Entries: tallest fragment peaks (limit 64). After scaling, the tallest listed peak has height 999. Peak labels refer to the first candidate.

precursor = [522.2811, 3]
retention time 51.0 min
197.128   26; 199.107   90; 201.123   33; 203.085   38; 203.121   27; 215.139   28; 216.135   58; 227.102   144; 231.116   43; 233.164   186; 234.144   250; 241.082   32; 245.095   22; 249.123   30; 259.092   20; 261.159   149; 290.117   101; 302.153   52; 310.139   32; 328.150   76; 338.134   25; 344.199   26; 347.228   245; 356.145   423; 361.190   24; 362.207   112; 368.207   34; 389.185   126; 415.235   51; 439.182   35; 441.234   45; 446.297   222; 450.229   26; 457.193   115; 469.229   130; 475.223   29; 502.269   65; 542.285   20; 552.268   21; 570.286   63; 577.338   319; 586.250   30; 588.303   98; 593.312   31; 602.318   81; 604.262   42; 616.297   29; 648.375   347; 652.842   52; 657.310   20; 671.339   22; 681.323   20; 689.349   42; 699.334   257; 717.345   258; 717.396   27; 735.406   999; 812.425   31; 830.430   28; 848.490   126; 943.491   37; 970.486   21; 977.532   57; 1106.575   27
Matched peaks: 234.144 -> y2 +SK; 347.228 -> y3 +L; 446.297 -> y4 +V; 577.338 -> y5 +M; 648.375 -> y6 +A; 735.406 -> y7 +S; 368.207 -> y7^2; 848.490 -> y8 +I; 977.532 -> y9 +E; 1106.575 -> y10 +E; 602.318 -> y11^2 +P; 652.842 -> y12^2 +T; 261.159 -> b2 +IF; 362.207 -> b3 +T; 588.303 -> b5 +PE; 717.345 -> b6 +E; 830.430 -> b7 +I; 216.135 -> y2-H2O; 215.139 -> y4-NH3^2; 717.396 -> y7-H2O; 593.312 -> y11-H2O^2; 344.199 -> b3-H2O; 570.286 -> b5-H2O; 699.334 -> b6-H2O; 812.425 -> b7-H2O; 970.486 -> b9-H2O; 233.164 -> a2; 689.349 -> a6; 199.107 -> int(TP); 201.123 -> int(IS); 203.085 -> int(AM); 203.121 -> int(MV-CO); 227.102 -> int(PE); 231.116 -> int(MV); 241.082 -> int(EE-H2O); 249.123 -> int(FT); 259.092 -> int(EE); 290.117 -> int(SAM); 302.153 -> int(AMV); 310.139 -> int(TPE-H2O); 328.150 -> int(TPE); 338.134 -> int(PEE-H2O); 356.145 -> int(PEE); 389.185 -> int(SAMV); 415.235 -> int(AMVL); 457.193 -> int(TPEE); 469.229 -> int(PEEI)
Match: IFTPEEISAMVLSK (confidence 0.99)
Theoretical neutral mass: 1563.8218 Da
Intensity explained: 92%
Cleavages seen: 11 of 13
From protein: Endoplasmic reticulum chaperone BiP (CTHT_0044200, G0S916)
Position in protein: 149-162
Taxon: Chaetomium thermophilum
Neutral mass: 1563.821 Da

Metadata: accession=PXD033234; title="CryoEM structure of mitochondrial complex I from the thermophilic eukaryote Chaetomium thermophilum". The analysed material came from Thermochaetoides thermophila. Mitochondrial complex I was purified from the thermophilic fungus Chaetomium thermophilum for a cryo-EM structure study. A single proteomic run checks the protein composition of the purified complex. Digestion protease: trypsin. Which instrument and fragmentation? Orbitrap Fusion Lumos and HCD.